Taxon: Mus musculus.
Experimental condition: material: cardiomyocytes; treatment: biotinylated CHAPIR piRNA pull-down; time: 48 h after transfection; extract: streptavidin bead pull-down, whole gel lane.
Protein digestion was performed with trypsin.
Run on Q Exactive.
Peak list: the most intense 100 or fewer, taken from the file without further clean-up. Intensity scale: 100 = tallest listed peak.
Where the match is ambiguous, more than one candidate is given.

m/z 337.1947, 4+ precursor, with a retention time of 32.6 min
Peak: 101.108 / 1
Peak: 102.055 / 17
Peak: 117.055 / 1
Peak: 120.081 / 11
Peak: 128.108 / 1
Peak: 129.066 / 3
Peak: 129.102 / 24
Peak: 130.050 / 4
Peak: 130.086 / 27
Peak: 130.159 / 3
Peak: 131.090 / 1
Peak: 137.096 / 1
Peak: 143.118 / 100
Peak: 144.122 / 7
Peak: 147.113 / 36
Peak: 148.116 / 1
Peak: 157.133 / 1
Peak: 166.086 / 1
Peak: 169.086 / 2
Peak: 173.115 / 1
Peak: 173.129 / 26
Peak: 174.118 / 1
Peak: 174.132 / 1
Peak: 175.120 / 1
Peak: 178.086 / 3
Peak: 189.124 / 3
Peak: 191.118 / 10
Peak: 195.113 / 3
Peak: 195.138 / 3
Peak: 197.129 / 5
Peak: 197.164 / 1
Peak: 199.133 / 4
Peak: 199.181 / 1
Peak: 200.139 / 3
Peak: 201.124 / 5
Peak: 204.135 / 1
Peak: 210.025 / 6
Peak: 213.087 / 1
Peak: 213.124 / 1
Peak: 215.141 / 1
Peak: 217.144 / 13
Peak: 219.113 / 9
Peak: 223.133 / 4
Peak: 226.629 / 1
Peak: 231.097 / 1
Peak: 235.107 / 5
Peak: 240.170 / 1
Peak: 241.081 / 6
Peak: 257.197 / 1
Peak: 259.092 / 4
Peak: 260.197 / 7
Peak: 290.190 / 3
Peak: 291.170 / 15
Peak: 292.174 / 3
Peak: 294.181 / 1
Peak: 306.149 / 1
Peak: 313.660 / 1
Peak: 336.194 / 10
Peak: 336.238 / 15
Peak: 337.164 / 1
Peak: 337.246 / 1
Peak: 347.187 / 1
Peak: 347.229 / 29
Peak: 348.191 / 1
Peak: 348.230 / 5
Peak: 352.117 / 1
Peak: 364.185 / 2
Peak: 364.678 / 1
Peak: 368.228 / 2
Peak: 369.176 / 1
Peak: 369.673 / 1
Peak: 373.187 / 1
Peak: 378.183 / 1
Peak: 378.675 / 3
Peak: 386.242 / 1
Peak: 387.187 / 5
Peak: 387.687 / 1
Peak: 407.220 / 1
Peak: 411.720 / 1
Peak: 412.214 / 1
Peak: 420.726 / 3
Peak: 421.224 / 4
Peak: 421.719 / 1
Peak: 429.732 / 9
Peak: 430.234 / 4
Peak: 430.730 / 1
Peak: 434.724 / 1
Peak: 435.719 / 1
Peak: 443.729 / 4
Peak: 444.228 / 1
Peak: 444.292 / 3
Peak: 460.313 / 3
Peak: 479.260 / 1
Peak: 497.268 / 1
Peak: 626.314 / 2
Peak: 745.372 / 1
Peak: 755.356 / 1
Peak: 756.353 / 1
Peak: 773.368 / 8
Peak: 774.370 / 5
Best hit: KKEEEELISLK, probability 99%
Elemental formula: C59H104N14O21; Monoisotopic mass: 1344.7500 Da; Precursor mass error: -0.3 ppm; Matched intensity: 36%; Bonds covered: 7 of 10; Residues whose order the peaks leave open: none
Explained peaks: 101.108 (a1) | 102.055 (Imm-E) | 129.102 (b2++) | 130.086 (y1-NH3) | 131.090 (y1-NH3 isotope) | 147.113 (y1) | 148.116 (y1 isotope) | 240.170 (b2-NH3) | 257.197 (b2) | 260.197 (y2) | 313.660 (b5-H2O++) | 347.229 (y3) | 348.230 (y3 isotope) | 368.228 (b3-H2O) | 378.183 (b6-H2O++) | 378.675 (b6-NH3++) | 386.242 (b3) | 387.187 (b6++) | 387.687 (b6++ isotope) | 434.724 (b7-H2O++) | 443.729 (b7++) | 444.228 (b7++ isotope) | 460.313 (y4) | 497.268 (b4-H2O) | 626.314 (b5-H2O) | 745.372 (a6) | 755.356 (b6-H2O) | 756.353 (b6-H2O isotope) | 773.368 (b6) | 774.370 (b6 isotope)